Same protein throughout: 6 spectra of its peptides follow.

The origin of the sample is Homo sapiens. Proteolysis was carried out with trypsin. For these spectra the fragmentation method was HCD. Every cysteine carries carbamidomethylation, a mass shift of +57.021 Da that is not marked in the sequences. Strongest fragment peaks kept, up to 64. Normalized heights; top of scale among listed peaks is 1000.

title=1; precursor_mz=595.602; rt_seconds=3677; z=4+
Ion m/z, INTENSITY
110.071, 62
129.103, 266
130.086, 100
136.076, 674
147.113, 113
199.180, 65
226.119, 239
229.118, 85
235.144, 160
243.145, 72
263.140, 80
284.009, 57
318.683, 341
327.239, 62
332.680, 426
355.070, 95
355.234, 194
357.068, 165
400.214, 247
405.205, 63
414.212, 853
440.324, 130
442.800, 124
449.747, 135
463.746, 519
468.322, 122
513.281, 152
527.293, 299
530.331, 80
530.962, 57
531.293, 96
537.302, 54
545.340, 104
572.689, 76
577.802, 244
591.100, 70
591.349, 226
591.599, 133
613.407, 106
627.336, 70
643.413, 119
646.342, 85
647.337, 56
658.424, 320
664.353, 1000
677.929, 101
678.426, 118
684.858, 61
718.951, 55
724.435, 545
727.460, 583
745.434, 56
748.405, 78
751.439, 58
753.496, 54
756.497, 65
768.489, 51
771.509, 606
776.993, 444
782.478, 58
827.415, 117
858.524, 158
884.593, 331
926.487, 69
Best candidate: AARIDHYVVEVNKLIIRLEK (prob. 99%)
Assignments: 110.071 imm H, 129.103 y1-H2O, 130.086 y1-NH3, 136.076 imm Y, 147.113 y1, 229.118 ID internal, 235.144 YV-CO internal, 243.145 NK internal, 263.140 YV internal, 332.680 b6++, 405.205 b7-H2O++, 414.212 b7++, 442.800 y7++, 463.746 b8++, 513.281 b9++, 527.293 b5, 545.340 y4, 572.689 y14+++, 577.802 b10++, 591.100 prec-H2O++++, 591.349 prec-NH3++++, 591.599 prec-NH3++++ M+1, 613.407 y10++, 627.336 b11++, 646.342 b6-H2O, 658.424 y5, 664.353 b6, 677.929 y11++, 678.426 y11++ M+1, 718.951 y12-NH3++, 727.460 y12++, 748.405 b13++, 753.496 y6-H2O, 771.509 y6, 776.993 y13++, 827.415 b7, 858.524 y14++, 884.593 y7, 926.487 b8

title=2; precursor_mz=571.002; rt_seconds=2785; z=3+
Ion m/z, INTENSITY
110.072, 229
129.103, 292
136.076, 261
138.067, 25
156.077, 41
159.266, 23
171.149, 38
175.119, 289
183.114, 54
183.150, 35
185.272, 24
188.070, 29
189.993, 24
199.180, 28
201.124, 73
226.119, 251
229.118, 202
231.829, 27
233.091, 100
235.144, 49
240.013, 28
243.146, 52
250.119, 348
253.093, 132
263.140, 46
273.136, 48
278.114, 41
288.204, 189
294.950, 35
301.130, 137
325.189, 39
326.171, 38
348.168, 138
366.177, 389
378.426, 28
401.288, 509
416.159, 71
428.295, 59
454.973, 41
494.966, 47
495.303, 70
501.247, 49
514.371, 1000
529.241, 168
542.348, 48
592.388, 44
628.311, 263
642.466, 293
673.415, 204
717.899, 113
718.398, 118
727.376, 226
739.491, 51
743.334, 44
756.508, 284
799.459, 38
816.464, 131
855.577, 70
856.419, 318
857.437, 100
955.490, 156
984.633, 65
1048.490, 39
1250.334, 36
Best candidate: IDHYVVEVNKLIIR (prob. 99%)
Assignments: 110.072 imm H, 136.076 imm Y, 175.119 y1, 201.124 a2, 229.118 b2, 235.144 YV-CO internal, 243.146 NK internal, 253.093 DH internal, 263.140 YV internal, 273.136 HY-CO internal, 288.204 y2, 301.130 HY internal, 348.168 b3-H2O, 366.177 b3, 401.288 y3, 416.159 DHY internal, 428.295 y7++, 494.966 y12+++, 495.303 y12+++ M+1, 501.247 a4, 514.371 y4, 529.241 b4, 542.348 y9++, 628.311 b5, 642.466 y5, 673.415 y11++, 727.376 b6, 739.491 y6-NH3, 756.508 y6, 799.459 y13++, 855.577 y7, 856.419 b7, 955.490 b8

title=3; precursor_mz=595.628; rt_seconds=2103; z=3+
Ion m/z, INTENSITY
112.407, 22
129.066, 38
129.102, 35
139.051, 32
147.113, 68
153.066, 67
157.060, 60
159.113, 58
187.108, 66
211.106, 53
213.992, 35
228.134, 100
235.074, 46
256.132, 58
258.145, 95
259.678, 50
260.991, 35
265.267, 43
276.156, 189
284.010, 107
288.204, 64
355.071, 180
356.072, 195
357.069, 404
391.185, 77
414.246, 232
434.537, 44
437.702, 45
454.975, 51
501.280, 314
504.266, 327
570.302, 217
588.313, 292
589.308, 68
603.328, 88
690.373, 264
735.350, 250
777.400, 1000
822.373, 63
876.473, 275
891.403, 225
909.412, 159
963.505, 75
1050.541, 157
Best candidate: RGSISSM[Oxidation]SSVSSVLDEK (prob. 99%)
Assignments: 129.102 y1-H2O, 147.113 y1, 159.113 SV-CO internal, 187.108 SV internal, 235.074 SM[Oxidation] internal, 258.145 y2-H2O, 276.156 y2, 391.185 y3, 414.246 b4, 501.280 b5, 504.266 y4, 570.302 b6-H2O, 588.313 b6, 603.328 y5, 690.373 y6, 735.350 b7, 777.400 y7, 822.373 b8, 876.473 y8, 891.403 b9-H2O, 909.412 b9, 963.505 y9, 1050.541 y10

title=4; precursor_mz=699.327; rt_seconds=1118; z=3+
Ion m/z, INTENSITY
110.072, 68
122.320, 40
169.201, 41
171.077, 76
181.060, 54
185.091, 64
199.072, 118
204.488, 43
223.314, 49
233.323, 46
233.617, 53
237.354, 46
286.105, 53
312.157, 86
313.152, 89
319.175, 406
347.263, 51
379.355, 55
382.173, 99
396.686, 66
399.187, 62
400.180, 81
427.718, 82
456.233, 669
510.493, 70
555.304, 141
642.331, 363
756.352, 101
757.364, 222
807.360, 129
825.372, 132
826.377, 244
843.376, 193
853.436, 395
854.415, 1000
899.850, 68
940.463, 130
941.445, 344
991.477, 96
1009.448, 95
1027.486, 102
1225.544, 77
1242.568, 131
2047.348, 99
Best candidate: ESLSTHTSPSQSPN[Deamidated]SVHGSR (prob. 99%)
Assignments: 110.072 imm H, 185.091 SP internal, 199.072 b2-H2O, 312.157 b3-H2O, 313.152 y6-NH3++, 319.175 y3, 399.187 b4-H2O, 427.718 y8++, 456.233 y4, 555.304 y5, 642.331 y6, 756.352 b7, 757.364 y7, 825.372 b8-H2O, 843.376 b8, 854.415 y8, 940.463 y18++, 941.445 y9, 1009.448 b10-H2O, 1027.486 b10, 1225.544 b12-NH3, 1242.568 b12

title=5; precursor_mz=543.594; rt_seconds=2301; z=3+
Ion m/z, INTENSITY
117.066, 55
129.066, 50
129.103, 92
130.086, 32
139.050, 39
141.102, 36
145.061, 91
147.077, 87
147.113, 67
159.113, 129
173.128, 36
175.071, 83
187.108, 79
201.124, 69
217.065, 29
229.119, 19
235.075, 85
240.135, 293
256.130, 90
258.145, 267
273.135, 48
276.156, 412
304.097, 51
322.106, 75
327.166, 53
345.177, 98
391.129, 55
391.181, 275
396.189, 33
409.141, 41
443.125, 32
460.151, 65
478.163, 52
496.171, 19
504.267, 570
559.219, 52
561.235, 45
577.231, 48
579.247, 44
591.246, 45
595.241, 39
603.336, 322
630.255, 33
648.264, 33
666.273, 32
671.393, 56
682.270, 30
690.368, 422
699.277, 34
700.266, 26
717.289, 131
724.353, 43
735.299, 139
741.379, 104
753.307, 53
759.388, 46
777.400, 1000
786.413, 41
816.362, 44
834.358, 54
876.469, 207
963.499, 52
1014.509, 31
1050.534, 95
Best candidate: GSISSM[Oxidation]SSVSSVLDEK (prob. 99%)
Assignments: 117.066 a2, 129.103 y1-H2O, 130.086 y1-NH3, 145.061 b2, 147.077 SS-CO internal, 147.113 y1, 159.113 SV-CO internal, 173.128 SI-CO internal, 175.071 SS internal, 187.108 SV internal, 201.124 SI internal, 217.065 SM[Oxidation]-H2O internal, 229.119 LD internal, 235.075 SM[Oxidation] internal, 240.135 b3-H2O, 258.145 b3, 276.156 y2, 304.097 SSM[Oxidation]-H2O internal, 322.106 SSM[Oxidation] internal, 327.166 b4-H2O, 345.177 b4, 391.181 y3, 409.141 SSM[Oxidation]S internal, 504.267 y4, 561.235 b6-H2O, 579.247 b6, 603.336 y5, 648.264 b7-H2O, 666.273 b7, 690.368 y6, 735.299 b8-H2O, 753.307 b8, 759.388 y7-H2O, 777.400 y7, 876.469 y8, 963.499 y9, 1050.534 y10

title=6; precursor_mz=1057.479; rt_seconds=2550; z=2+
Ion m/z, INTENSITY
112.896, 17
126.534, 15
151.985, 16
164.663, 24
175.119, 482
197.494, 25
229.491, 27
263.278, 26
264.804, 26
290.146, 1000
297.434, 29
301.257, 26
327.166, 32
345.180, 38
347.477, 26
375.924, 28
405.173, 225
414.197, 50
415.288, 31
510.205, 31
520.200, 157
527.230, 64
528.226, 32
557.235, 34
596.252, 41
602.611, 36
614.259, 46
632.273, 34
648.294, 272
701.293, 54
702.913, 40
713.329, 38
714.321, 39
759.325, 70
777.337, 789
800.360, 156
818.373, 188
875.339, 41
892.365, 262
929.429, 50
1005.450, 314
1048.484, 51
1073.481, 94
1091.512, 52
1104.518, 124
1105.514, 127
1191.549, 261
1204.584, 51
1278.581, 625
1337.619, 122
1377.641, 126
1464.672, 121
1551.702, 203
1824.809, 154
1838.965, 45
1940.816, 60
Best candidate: GSISSMSSVSSVLDEKDDDR (prob. 99%)
Assignments: 175.119 y1, 290.146 y2, 327.166 b4-H2O, 345.180 b4, 405.173 y3, 414.197 b5-H2O, 520.200 y4, 632.273 b7-H2O, 648.294 y5, 759.325 y6-H2O, 777.337 y6, 818.373 b9-H2O, 875.339 y7-NH3, 892.365 y7, 1005.450 y8, 1048.484 prec-H2O++, 1091.512 b12-H2O, 1104.518 y9, 1105.514 y9 M+1, 1191.549 y10, 1204.584 b13-H2O, 1278.581 y11, 1337.619 b14, 1377.641 y12, 1464.672 y13, 1551.702 y14, 1824.809 b18

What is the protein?
Rabenosyn-5 (RBSN, Q9H1K0).

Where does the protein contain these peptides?
AARIDHYVVEVNKLIIRLEK (111-130), IDHYVVEVNKLIIR (114-127), ESLSTHTSPSQSPNSVHGSR (208-227), RGSISSMSSVSSVLDEK (228-244), GSISSMSSVSSVLDEK (229-244), GSISSMSSVSSVLDEKDDDR (229-248).

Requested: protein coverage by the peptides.
The peptides include 61 of the 784 residues of the protein (8%).